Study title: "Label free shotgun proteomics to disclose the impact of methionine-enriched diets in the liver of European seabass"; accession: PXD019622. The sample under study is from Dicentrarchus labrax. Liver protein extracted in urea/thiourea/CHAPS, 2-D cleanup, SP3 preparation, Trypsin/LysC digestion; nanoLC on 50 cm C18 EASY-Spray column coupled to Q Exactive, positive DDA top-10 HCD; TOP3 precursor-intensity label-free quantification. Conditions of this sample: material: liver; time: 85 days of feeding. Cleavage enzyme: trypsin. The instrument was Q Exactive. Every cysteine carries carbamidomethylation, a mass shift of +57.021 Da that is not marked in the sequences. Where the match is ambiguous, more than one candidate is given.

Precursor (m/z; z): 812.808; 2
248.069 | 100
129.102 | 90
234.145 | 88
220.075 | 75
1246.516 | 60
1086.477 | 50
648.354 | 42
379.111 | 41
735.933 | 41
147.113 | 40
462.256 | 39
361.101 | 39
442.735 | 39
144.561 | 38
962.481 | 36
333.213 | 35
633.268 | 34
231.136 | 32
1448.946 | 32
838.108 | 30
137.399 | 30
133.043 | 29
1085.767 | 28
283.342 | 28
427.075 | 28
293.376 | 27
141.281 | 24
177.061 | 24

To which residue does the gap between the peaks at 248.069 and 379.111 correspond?
Gap of 131.042 observed, consistent with residue mass 131.040 for methionine (M).

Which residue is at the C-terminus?
K, that is, lysine.

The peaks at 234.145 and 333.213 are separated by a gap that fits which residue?
A difference of 99.068 is observed; it matches valine (V), residue mass 99.068.

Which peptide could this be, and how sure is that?
CSMCDYCSVEVSK
How sure: almost certain, 99%

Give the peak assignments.
129.102 (y1-H2O) | 133.043 (a1) | 147.113 (y1) | 220.075 (a2) | 234.145 (y2) | 248.069 (b2) | 333.213 (y3) | 361.101 (b3-H2O) | 379.111 (b3) | 462.256 (y4) | 648.354 (y6) | 1086.477 (y9) | 1246.516 (y10)

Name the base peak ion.
That's b2 at m/z 248.069, in other words the first 2 residues (CS), charge 1+.

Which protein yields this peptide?
Transcriptional repressor CTCF (A0A8C4F3L4), residues 342 to 354 (other genes whose proteins hold it: 2).